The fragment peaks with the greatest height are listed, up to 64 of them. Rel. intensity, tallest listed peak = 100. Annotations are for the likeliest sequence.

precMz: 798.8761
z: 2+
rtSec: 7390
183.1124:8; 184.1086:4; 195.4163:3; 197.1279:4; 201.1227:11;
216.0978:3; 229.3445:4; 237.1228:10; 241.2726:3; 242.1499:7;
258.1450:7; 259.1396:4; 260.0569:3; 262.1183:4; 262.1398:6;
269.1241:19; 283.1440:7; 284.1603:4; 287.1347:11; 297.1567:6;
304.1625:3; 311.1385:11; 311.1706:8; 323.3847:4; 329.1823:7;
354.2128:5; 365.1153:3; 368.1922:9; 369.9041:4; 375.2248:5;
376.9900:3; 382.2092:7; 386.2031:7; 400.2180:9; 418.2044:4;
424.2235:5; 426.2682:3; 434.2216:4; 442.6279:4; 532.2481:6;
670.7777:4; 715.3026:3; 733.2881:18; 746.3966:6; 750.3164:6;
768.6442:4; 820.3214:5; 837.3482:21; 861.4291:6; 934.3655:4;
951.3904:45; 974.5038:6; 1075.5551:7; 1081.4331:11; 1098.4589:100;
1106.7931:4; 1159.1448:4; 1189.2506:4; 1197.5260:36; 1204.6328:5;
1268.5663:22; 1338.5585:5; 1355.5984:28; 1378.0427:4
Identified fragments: internal-IS-H2O at 183.1124; internal-IS at 201.1227; b3 at 242.1499; internal-SAV at 258.1450; internal-FN at 262.1183; y2-NH3 at 287.1347; y2 at 304.1625; b4-H2O at 311.1706; b4 at 329.1823; b5-H2O at 382.2092; b5 at 400.2180; y3 at 418.2044; y4 at 532.2481; y5-NH3 at 733.2881; y5 at 750.3164; y6-NH3 at 820.3214; y6 at 837.3482; y7-NH3 at 934.3655; y7 at 951.3904; y8-NH3 at 1081.4331; y8 at 1098.4589; y9 at 1197.5260; y10 at 1268.5663; y11-NH3 at 1338.5585; y11 at 1355.5984
Proposed sequence: GAISAVFNSW[+31.9898]NNER
Estimated confidence: 90%
Calculated monoisotopic mass: 1595.7328 Da | Explained intensity: 66% | Protein match: Pyruvate, phosphate dikinase (ppd, Q8KBV0) | Protein's organism: Chlorobaculum tepidum | Measured neutral mass: 1595.738 Da | Order taken from the database: G1-I3, E13-R14

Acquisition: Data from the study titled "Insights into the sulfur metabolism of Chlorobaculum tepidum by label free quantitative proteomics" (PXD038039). Taxon: Chlorobaculum tepidum TLS. Sample details: material: whole cell lysate; time: 20 hours post incubation. The peptides result from digestion with trypsin. Fragmentation: HCD.